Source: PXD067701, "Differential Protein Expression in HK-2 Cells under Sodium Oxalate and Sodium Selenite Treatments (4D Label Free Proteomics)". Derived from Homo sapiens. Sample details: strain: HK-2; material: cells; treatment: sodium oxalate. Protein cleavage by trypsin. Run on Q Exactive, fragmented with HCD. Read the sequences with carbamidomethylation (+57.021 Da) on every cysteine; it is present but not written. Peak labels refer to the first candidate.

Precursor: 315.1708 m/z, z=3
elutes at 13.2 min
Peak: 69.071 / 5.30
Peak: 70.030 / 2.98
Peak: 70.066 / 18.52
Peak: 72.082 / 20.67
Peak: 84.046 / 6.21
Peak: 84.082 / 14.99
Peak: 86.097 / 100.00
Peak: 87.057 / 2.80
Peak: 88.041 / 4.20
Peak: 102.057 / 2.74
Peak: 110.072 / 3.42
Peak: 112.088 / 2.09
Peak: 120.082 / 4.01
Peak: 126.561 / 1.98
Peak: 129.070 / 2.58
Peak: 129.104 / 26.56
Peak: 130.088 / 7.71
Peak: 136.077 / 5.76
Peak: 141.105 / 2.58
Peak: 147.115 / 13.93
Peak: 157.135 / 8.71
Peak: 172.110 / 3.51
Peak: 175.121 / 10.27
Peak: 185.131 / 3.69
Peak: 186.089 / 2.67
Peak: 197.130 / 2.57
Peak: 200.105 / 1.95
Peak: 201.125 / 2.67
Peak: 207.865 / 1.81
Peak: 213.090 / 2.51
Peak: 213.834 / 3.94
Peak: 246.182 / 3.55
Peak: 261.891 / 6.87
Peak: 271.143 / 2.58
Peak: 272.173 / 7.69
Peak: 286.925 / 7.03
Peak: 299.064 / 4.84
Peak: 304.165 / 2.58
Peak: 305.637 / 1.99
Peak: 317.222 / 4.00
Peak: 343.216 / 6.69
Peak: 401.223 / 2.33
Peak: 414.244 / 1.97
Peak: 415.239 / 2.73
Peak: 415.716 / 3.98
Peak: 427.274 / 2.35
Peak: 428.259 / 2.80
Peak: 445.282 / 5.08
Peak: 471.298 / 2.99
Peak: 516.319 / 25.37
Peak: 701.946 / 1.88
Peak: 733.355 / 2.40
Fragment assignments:
- imm. P, 70.066
- imm. V, 72.082
- imm. E-H2O, 84.046
- imm. E, 102.057
- imm. R-NH3, 112.088
- y3²⁺, 172.110
- y1, 175.121
- b2, 201.125
- y2, 272.173
- y3, 343.216
- y4, 414.244
Hits:
#1 TVEEAAAPR: 60%
#2 something unlisted: 40%
Precursor neutral mass: 942.491 Da